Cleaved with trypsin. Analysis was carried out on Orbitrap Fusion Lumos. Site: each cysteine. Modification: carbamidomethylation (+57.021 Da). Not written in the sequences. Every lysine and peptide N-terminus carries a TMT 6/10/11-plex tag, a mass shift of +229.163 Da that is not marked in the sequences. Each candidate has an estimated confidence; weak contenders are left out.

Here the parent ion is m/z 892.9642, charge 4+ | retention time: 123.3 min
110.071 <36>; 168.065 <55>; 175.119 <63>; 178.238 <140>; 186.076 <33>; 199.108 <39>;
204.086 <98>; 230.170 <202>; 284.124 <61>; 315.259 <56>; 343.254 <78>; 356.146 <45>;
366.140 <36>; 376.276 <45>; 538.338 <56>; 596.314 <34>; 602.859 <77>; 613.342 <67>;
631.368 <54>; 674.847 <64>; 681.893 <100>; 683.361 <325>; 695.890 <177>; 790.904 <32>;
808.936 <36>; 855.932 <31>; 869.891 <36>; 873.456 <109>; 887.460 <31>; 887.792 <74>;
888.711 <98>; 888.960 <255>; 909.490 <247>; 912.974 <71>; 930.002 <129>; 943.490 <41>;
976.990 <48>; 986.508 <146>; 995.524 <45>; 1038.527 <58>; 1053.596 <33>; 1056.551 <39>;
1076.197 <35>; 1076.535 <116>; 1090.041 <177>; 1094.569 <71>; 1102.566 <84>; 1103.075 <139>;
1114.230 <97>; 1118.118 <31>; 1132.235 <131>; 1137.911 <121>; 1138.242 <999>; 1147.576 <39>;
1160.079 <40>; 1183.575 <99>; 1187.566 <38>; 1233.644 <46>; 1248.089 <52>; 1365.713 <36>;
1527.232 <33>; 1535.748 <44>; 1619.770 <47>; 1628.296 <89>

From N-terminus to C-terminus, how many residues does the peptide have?
26 amino acid residues.

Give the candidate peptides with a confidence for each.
{"LNFNKEGEPEELMVDNWRPAQPLNNR": 0.99}

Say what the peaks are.
683.361 y11++; 888.960 precursor-NH3++++ 13C; 909.490 y8; 230.170 whole tag; 695.890 b8++; 1090.041 y18++; 986.508 b13-H2O++; 1103.075 b15++ 13C; 1132.235 b25+++; 930.002 b12++; 1076.535 y25+++ 13C; 873.456 b11++; 888.711 precursor-NH3++++; 1102.566 b15++; 343.254 b1; 602.859 b6++; 887.792 b18+++ 13C; 613.342 y5; 674.847 y11-NH3++; 175.119 y1; 284.124 internal GEP; 538.338 b5++; 315.259 a1; 631.368 b7++; 976.990 y16++; 995.524 b13++; 356.146 internal EPE; 943.490 b20+++; 808.936 b10++; 1365.713 y11; 1076.197 y25+++; 596.314 y5-NH3; 887.460 b18+++; 855.932 y14++